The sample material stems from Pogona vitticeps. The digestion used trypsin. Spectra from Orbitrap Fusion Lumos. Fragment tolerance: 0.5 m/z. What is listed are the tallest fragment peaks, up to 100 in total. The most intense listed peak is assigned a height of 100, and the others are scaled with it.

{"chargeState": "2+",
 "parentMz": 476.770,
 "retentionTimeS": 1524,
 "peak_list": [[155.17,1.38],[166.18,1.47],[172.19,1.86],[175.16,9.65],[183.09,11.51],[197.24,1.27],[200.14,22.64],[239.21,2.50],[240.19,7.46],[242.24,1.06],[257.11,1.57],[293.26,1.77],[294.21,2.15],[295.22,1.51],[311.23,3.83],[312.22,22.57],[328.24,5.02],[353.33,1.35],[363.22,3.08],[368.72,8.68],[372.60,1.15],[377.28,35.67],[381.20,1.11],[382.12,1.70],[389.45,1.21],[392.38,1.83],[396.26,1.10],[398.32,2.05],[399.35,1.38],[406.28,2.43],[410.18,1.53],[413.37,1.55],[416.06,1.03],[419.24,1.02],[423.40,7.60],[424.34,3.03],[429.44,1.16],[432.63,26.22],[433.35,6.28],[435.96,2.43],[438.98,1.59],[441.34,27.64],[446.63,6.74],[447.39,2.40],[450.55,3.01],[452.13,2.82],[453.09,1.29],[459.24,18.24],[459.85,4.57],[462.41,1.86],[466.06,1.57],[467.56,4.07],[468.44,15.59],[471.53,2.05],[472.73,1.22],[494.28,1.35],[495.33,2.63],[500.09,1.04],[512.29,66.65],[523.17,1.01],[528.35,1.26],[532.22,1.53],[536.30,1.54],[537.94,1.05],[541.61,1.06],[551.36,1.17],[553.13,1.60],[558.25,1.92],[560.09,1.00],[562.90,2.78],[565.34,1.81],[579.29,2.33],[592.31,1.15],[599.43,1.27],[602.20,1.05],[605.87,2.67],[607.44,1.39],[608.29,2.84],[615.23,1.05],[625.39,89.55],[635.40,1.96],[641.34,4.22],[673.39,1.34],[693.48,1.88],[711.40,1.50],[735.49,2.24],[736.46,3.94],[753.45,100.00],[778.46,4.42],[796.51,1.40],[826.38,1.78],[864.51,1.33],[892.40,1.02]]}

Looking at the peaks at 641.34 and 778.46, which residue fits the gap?
A gap of 137.12 fits histidine (H), residue mass 137.06.

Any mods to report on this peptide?
Modifications to report: none.

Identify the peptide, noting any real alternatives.
AQKIAEHR [0.99]

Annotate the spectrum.
175.16: y1; 183.09: b2-NH3; 200.14: b2; 294.21: y2-H2O; 311.23: b3-NH3; 312.22: y2; 328.24: b3; 377.28: y6(2+); 441.34: b4 or y3; 512.29: y4; 608.29: y5-NH3; 625.39: y5; 641.34: b6; 735.49: y6-H2O; 736.46: y6-NH3; 753.45: y6; 778.46: b7

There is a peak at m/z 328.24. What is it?
mz=328.24; ion=b3; description=the first 3 residues (AQK), charge 1+

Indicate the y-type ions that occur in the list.
y1, y2, y4, y5 and y6.

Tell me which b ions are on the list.
b2, b3, b6 and b7.